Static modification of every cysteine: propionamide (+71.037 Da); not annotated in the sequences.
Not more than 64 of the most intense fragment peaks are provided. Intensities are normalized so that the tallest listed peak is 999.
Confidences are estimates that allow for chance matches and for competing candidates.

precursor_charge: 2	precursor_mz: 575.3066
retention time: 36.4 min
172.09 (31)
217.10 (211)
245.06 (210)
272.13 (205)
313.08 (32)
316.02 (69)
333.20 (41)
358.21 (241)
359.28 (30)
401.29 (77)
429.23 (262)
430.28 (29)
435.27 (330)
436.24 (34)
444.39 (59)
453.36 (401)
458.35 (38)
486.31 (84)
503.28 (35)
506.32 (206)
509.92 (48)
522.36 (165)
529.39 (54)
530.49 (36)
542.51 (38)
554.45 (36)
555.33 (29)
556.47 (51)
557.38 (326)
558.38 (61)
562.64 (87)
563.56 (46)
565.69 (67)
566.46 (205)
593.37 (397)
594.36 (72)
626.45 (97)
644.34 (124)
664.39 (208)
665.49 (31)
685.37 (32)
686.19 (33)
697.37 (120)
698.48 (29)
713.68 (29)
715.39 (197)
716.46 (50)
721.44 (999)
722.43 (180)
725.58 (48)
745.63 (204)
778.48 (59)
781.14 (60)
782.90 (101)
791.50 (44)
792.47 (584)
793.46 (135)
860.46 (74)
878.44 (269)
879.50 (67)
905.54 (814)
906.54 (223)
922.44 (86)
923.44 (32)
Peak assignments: 272.13 -> y2, 435.27 -> y3, 506.32 -> y4, 593.37 -> y5, 664.39 -> y6, 721.44 -> y7, 792.47 -> y8, 905.54 -> y9, 453.36 -> y9++, 509.92 -> y10++, 245.06 -> b2, 358.21 -> b3, 429.23 -> b4, 486.31 -> b5, 557.38 -> b6, 644.34 -> b7, 715.39 -> b8, 878.44 -> b9, 626.45 -> b7-H2O, 697.37 -> b8-H2O, 860.46 -> b9-H2O, 217.10 -> a2, 401.29 -> a4, 458.35 -> a5, 529.39 -> a6, 566.46 -> precursor-H2O++, 359.28 -> b3 isotope, 430.28 -> b4 isotope, 436.24 -> y3 isotope, 558.38 -> b6 isotope, 594.36 -> y5 isotope, 665.49 -> y6 isotope, 698.48 -> b8-H2O isotope, 716.46 -> b8 isotope, 722.43 -> y7 isotope, 793.46 -> y8 isotope, 879.50 -> b9 isotope, 906.54 -> y9 isotope
Leading candidate: MILAGASAYPR - 0.99
Modified residues: none | Bonds covered: 9 of 10 | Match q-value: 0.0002 | Precursor neutral mass: 1148.599 Da | Order not fixed by the main ion series: P10-R11

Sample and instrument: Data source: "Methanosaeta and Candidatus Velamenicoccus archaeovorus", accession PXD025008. Recorded for this sample: run type: fraction series; organism: Methanosaeta and Candidatus Velamenicoccus archaeovorus (enrichment culture); material: cells; medium: methanogenic medium with limonene as carbon source; extract: 10 000 S pellet (10kS cells); fraction: gel slice 02. Digestion enzyme: trypsin. Fragment spectra were generated by CID and measured on LTQ Orbitrap Velos. Expect fragment mass errors of up to 0.5 m/z.